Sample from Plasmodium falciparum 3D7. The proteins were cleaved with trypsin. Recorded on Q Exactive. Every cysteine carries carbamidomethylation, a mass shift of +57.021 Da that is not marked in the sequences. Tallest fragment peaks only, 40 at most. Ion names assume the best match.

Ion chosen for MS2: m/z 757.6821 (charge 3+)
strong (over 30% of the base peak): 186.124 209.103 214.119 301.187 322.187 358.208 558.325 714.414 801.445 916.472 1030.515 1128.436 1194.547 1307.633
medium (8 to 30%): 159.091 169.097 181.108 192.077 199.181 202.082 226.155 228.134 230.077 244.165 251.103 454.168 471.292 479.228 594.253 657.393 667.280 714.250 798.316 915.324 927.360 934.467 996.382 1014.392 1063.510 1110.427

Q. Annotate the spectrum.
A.
244.165  y2
301.187  y3
358.208  y4
471.292  y5
558.325  y6
657.393  y7
714.414  y8
801.445  y9
916.472  y10
1030.515  y11
214.119  b2
667.280  b6
798.316  b7
927.360  b8
1014.392  b9
1128.436  b10
226.155  y2-H2O
996.382  b9-H2O
1110.427  b10-H2O
186.124  a2
202.082  int NS
228.134  int NI
230.077  int ND
454.168  int NSDH

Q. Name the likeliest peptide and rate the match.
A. NVNSDHMESNINDSGVSLGGPK
Estimated confidence: 0.99

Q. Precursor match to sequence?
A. A theoretical m/z of 757.6817 puts the error at +0.5 ppm.

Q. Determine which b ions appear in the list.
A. b2, b6, b7, b8, b9 and b10.

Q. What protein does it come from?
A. E3 ubiquitin-protein ligase, putative (PF3D7_1004300, Q8IJZ4), residues 902 to 923.